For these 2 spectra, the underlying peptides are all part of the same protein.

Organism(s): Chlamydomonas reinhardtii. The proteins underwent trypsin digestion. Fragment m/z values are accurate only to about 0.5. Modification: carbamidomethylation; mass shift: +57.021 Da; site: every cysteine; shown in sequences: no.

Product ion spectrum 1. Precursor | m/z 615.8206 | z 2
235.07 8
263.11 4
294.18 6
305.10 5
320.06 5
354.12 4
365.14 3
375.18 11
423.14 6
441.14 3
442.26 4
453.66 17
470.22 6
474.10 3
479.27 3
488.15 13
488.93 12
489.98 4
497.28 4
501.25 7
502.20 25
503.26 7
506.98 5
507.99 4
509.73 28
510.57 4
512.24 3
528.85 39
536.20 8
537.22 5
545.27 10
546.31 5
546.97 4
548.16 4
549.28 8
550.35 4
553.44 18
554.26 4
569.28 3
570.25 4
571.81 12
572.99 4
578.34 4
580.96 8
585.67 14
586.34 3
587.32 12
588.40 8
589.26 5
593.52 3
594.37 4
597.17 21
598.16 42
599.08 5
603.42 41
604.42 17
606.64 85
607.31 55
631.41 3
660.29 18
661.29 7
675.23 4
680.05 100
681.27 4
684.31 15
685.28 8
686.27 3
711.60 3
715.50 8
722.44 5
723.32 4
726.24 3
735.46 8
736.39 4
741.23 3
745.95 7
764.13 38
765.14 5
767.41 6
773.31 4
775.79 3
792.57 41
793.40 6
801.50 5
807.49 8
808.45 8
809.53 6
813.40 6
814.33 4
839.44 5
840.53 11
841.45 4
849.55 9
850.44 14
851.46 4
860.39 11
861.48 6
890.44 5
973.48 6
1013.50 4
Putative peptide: QEISIDGIAER [99%]
Fragment ions:
m/z 354.12: b3-NH3
m/z 375.18: y3
m/z 441.14: b4-NH3
m/z 470.22: y4-H2O
m/z 488.15: y4
m/z 545.27: y5
m/z 546.31: y5 iso1
m/z 606.64: prec-H2O 2+
m/z 660.29: y6
m/z 661.29: y6 iso1
m/z 726.24: b7-NH3
m/z 773.31: y7
m/z 839.44: b8-NH3
m/z 860.39: y8
m/z 861.48: y8 iso1
m/z 973.48: y9

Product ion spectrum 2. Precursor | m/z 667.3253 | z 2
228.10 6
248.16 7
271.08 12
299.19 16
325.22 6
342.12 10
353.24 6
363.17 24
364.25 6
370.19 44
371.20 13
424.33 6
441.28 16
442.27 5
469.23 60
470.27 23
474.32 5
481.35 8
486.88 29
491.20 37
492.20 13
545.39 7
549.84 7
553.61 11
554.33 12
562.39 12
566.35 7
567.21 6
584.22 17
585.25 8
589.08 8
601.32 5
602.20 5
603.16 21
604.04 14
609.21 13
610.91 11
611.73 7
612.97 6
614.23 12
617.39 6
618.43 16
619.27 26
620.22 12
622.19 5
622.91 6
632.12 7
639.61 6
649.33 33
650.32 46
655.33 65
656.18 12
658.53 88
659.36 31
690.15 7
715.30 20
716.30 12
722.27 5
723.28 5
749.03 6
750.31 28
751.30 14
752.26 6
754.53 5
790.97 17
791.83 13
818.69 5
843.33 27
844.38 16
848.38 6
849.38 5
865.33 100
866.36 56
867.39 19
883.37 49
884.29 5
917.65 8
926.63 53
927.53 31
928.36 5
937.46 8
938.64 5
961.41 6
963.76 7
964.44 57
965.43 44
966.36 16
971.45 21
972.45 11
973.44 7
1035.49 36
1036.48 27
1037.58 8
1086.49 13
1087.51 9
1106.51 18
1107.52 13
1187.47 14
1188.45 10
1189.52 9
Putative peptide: GAVAAVDMQQDTK [99%]
Fragment ions:
m/z 228.10: b3
m/z 248.16: y2
m/z 271.08: a4
m/z 299.19: b4
m/z 342.12: a5
m/z 363.17: y3
m/z 364.25: y3 iso1
m/z 370.19: b5
m/z 371.20: b5 iso1
m/z 441.28: a6
m/z 469.23: b6
m/z 470.27: b6 iso1
m/z 491.20: y4
m/z 492.20: y4 iso1
m/z 566.35: b7-H2O
m/z 584.22: b7
m/z 585.25: b7 iso1
m/z 601.32: y5-H2O
m/z 602.20: y5-NH3
m/z 619.27: y5
m/z 620.22: y5 iso1
m/z 658.53: prec-H2O 2+
m/z 715.30: b8
m/z 716.30: b8 iso1
m/z 750.31: y6
m/z 751.30: y6 iso1
m/z 843.33: b9
m/z 844.38: b9 iso1
m/z 848.38: y7-NH3
m/z 865.33: y7
m/z 866.36: y7 iso1
m/z 964.44: y8
m/z 965.43: y8 iso1
m/z 971.45: b10
m/z 972.45: b10 iso1
m/z 1035.49: y9
m/z 1036.48: y9 iso1
m/z 1086.49: b11
m/z 1087.51: b11 iso1
m/z 1106.51: y10
m/z 1107.52: y10 iso1
m/z 1187.47: b12
m/z 1188.45: b12 iso1

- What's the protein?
  Uncharacterized protein (CHLRE_02g090600v5, A0A2K3E172).

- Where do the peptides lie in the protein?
  QEISIDGIAER (9-19), GAVAAVDMQQDTK (180-192).

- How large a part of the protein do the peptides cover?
  5% coverage, from 24 of 507 residues.